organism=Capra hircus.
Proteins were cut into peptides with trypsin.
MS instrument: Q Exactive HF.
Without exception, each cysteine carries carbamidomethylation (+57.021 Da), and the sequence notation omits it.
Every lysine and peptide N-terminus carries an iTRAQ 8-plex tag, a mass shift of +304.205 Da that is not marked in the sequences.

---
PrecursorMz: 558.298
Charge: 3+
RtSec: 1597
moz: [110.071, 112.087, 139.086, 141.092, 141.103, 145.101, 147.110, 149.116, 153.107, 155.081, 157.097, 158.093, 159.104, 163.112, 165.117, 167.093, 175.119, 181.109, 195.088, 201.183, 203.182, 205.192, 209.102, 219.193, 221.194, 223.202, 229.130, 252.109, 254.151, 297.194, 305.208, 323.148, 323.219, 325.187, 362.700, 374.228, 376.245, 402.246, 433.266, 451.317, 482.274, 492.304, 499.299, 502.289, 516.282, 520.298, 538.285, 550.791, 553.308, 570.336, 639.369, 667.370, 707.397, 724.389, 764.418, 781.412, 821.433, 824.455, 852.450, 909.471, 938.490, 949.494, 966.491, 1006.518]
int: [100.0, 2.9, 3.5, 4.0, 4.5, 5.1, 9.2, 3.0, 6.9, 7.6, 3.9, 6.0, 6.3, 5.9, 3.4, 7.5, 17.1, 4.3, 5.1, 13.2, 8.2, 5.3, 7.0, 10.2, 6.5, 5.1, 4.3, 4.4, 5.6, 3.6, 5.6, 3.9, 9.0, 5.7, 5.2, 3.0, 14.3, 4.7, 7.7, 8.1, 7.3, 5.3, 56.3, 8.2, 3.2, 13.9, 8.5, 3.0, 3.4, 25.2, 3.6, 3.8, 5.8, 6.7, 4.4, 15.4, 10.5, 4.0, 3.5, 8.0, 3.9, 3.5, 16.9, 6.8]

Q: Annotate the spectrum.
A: 175.12 (y1 +R) | 402.25 (y4 +GVA) | 499.30 (y5 +P) | 570.34 (y6 +A) | 707.40 (y7 +H) | 764.42 (y8 +G) | 821.43 (y9 +G) | 949.49 (y11 +GA) | 1006.52 (y12 +G) | 376.25 (b1 +A) | 433.27 (b2 +G) | 520.30 (b3 +S) | 667.37 (b4 +F) | 724.39 (b5 +G) | 781.41 (b6 +G) | 852.45 (b7 +A) | 909.47 (b8 +G) | 966.49 (b9 +G) | 158.09 (y1-NH3) | 229.13 (y2-NH3) | 482.27 (y5-NH3) | 553.31 (y6-NH3) | 502.29 (b3-H2O) | 492.30 (a3) | 824.46 (a7) | 155.08 (int PG) | 157.10 (int GV) | 167.09 (int GH-CO) | 181.11 (int HA-CO) | 195.09 (int GH) | 209.10 (int HA) | 252.11 (int GGH) | 254.15 (int PGV) | 323.15 (int AGGH) | 325.19 (int APGV) | 110.07 (H immonium) | 112.09 (R-NH3 immonium)

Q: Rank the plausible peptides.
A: AGSFGGAGGHAPGVAR
Reliability: near certain, 99%

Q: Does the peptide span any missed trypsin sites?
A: No missed cleavages.

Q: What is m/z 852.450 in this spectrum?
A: That peak, m/z 852.450, is b7: the first 7 residues (AGSFGGA), charge 1+.

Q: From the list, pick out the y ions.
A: y1, y4, y5, y6, y7, y8, y9, y11 and y12.